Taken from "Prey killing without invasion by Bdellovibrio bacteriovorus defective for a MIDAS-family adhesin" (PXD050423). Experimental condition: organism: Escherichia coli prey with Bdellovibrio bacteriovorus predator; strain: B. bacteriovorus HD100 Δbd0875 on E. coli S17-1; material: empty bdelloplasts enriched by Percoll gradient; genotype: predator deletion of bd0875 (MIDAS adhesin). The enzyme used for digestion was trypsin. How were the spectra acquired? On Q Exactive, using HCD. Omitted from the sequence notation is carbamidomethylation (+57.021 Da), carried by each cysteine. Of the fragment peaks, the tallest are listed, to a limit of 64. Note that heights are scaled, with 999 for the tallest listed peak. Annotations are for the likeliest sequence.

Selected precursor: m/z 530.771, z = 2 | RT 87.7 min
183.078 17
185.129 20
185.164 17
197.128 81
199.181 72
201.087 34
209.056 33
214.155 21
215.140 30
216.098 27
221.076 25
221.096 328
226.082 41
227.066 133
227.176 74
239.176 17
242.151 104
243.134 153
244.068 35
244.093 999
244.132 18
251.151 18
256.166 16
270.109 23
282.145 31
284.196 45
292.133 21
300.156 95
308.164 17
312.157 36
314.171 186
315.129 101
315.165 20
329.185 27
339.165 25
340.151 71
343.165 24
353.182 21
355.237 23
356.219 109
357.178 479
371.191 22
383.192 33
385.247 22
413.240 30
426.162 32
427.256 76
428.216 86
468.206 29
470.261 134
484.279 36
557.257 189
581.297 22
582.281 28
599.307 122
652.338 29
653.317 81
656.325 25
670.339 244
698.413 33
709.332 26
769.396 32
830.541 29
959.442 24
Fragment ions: y2 at 221.096, y3 at 292.133, b2 at 244.093, b3 at 357.178, b4 at 470.261, b5 at 599.307, b6 at 670.339, b2-H2O at 226.082, b2-NH3 at 227.066, b3-H2O at 339.165, b3-NH3 at 340.151, b5-H2O at 581.297, b5-NH3 at 582.281, b6-H2O at 652.338, b6-NH3 at 653.317, a2 at 216.098, a3 at 329.185, int. EA-H2O at 183.078, int. II-CO at 199.181, int. EA at 201.087, int. QI-CO at 214.155, int. IE-CO at 215.140, int. II at 227.176, int. QI at 242.151, int. IE at 243.134, int. EAV-H2O at 282.145, int. EAV at 300.156, int. IEA at 314.171, int. QII at 355.237, int. IIE at 356.219, int. EAVA at 371.191, int. IEAV at 413.240, int. IIEA at 427.256, int. QIIE at 484.279
Best hit: DQIIEAVAAM (confidence 99%)
Chemical formula: C45H77N11O16S
Calculated mass: 1059.5270 Da
Matched intensity: 78%
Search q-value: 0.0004
Observed mass: 1059.527 Da
Peptide ends: one end was not made by the enzyme
Residues whose order the peaks leave open: D1-Q2, A9-M10